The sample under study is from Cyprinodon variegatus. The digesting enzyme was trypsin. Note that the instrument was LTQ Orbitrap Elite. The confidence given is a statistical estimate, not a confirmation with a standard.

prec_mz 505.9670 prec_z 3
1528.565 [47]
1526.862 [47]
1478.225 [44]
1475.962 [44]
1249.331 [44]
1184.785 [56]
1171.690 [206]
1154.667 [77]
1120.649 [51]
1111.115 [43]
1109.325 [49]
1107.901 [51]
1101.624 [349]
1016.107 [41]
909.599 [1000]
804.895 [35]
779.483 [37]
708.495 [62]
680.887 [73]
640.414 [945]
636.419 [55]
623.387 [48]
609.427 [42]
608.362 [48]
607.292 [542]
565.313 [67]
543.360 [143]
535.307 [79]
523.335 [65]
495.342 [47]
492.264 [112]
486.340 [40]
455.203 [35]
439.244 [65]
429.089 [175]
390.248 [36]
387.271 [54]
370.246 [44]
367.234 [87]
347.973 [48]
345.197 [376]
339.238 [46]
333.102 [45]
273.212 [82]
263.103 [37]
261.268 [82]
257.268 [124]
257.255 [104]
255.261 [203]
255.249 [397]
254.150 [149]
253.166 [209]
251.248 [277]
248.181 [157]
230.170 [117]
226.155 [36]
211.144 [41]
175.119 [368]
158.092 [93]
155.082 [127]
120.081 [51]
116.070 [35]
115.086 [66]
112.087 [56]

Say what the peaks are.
{"y1 +R": 175.119, "y3 +IV": 387.271, "y4 +V": 486.340, "y5 +G": 543.360, "y6 +P": 640.414, "y8 +LR": 909.599, "y10 +FD": 1171.690, "b1 +(tmt)-N(deam)": 345.197, "b2 +F": 492.264, "b3 +D": 607.292, "b8^2": 565.313, "y1-NH3": 158.092, "y3-NH3": 370.246, "y6-NH3": 623.387, "y7-NH3": 779.483, "y7-NH3^2": 390.248, "y10-NH3": 1154.667, "internal PG": 155.082, "internal PGV": 254.150, "internal FD": 263.103, "internal PGVI": 367.234, "immonium R-NH3": 112.087, "immonium F": 120.081, "cleaved tag": 230.170}

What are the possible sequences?
(tmt)-N(deam)FDLRPGVIVR [confident, 99%]

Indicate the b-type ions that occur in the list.
b1, b2, b3 and b8.

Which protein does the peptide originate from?
S-adenosylmethionine synthase (A0A3Q2G701), residues 353 to 363; it is shared, with other genes numbering 4.